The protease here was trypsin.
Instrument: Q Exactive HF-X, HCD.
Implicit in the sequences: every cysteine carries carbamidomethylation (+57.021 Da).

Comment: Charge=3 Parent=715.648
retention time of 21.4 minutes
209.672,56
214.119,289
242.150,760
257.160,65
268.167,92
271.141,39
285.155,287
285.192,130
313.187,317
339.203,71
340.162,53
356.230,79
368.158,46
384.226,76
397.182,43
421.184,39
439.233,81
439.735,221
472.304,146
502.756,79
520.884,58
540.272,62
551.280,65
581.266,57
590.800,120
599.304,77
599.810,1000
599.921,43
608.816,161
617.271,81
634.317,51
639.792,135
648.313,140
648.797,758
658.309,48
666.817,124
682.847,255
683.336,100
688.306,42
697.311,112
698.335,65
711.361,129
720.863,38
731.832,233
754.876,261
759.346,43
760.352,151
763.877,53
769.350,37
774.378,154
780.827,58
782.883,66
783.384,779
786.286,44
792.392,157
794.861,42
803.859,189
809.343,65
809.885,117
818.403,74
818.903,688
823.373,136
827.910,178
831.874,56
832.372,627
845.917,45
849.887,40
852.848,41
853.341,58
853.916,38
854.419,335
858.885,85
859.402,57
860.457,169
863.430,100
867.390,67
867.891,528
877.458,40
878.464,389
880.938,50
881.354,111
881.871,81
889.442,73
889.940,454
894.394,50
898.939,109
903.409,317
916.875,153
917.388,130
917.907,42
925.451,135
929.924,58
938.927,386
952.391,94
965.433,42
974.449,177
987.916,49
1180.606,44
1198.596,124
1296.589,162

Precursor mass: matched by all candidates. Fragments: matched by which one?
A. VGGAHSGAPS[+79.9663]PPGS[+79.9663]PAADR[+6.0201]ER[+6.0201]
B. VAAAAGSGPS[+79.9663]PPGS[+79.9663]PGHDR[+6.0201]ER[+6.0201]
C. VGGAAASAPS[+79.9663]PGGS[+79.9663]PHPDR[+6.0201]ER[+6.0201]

Which one? B, VAAAAGSGPS[+79.9663]PPGS[+79.9663]PGHDR[+6.0201]ER[+6.0201].

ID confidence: secure
Fragment assignments: 214.119: int(AAA) | 242.150: b(3) | 271.141: int(AAAG) | 285.155: int(AAAA) | 285.192: a(4) | 313.187: b(4) | 356.230: a(5) | 384.226: b(5) | 439.735: y(7)^2 | 472.304: y(3) | 502.756: y(9)-98^2 | 551.280: y(10)-98^2 | 599.810: y(11)-98^2 | 639.792: y(11)-18^2 | 648.797: y(11)^2 | 698.335: int(PGHDR[+6.0201]E) | 731.832: y(13)-98^2 | 760.352: y(14)-98^2 | 780.827: y(13)^2 | 803.859: y(15)-98^2 | 809.343: y(14)^2 | 832.372: y(16)-98^2 | 852.848: y(15)^2 | 860.457: y(7)-18 | 867.891: y(17)-98^2 | 878.464: y(7) | 881.354: y(16)^2 | 903.409: y(18)-98^2 | 916.875: y(17)^2 | 938.927: y(19)-98^2 | 952.391: y(18)^2 | 974.449: y(20)-98^2 | 987.916: y(19)^2 | 1198.596: y(11)-98 | 1296.589: y(11)